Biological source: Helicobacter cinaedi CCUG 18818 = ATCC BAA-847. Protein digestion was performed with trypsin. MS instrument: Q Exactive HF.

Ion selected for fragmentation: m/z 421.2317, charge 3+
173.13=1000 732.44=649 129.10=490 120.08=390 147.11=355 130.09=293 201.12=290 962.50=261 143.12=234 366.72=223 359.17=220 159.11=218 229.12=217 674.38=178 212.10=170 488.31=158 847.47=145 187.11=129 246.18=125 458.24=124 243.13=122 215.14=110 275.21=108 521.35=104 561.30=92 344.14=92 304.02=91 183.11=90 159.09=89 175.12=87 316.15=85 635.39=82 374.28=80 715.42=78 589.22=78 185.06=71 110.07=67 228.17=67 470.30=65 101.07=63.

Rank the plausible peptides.
- VSLDDPNFVKK	secure, 99%

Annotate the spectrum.
147.11 [y1], 275.21 [y2], 374.28 [y3], 521.35 [y4], 635.39 [y5], 732.44 [y6], 366.72 [y6²⁺], 847.47 [y7], 962.50 [y8], 187.11 [b2], 129.10 [y1-H2O], 130.09 [y1-NH3], 715.42 [y6-NH3], 159.11 [a2], 173.13 [internal SL-CO], 183.11 [internal SL-H2O], 201.12 [internal SL], 212.10 [internal PN], 228.17 [internal VK], 229.12 [internal LD], 316.15 [internal SLD], 344.14 [internal LDD], 359.17 [internal PNF], 458.24 [internal PNFV], 120.08 [immonium F]

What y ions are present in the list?
y1, y2, y3, y4, y5, y6, y7 and y8.